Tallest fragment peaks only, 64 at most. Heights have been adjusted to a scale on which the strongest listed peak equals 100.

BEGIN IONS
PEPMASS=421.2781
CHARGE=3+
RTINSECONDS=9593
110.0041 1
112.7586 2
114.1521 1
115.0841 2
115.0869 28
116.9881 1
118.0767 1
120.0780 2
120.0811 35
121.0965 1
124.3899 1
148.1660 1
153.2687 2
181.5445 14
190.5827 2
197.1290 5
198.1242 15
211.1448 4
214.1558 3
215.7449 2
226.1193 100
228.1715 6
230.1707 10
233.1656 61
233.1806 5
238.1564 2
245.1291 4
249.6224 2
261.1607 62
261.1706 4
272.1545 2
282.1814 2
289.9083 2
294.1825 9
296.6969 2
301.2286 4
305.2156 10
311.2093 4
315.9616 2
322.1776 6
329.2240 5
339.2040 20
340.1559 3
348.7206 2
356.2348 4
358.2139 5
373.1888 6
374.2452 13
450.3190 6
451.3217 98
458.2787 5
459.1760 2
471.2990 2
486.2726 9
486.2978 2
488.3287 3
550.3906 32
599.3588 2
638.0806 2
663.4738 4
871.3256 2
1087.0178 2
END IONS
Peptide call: FIIPQIVK(tmtpro)
Est. probability: 0.99
Error: -0.4 ppm; Matched intensity: 71%; Protein match: L-lactate dehydrogenase B chain (Ldhb, P16125); Order not fixed by the main ion series: F1-I2
Labelled peaks: 451.3217 = y1; 550.3906 = y2; 663.4738 = y3; 261.1607 = b2; 374.2452 = b3; 471.2990 = b4; 599.3588 = b5; 356.2348 = b3-H2O; 233.1656 = a2; 198.1242 = int PQ-CO; 211.1448 = int IP; 226.1193 = int PQ; 339.2040 = int IPQ; 120.0811 = immonium F; 305.2156 = whole tag

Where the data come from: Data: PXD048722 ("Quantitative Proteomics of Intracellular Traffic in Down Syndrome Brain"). The sample material stems from Mus musculus. Experimental condition: strain: Ts65Dn x B6C3F1 offspring; material: cerebral cortex synaptic fraction; extract: Triton-insoluble synaptic fraction. For digestion, trypsin was used. Measurements were performed with Orbitrap Fusion as the instrument.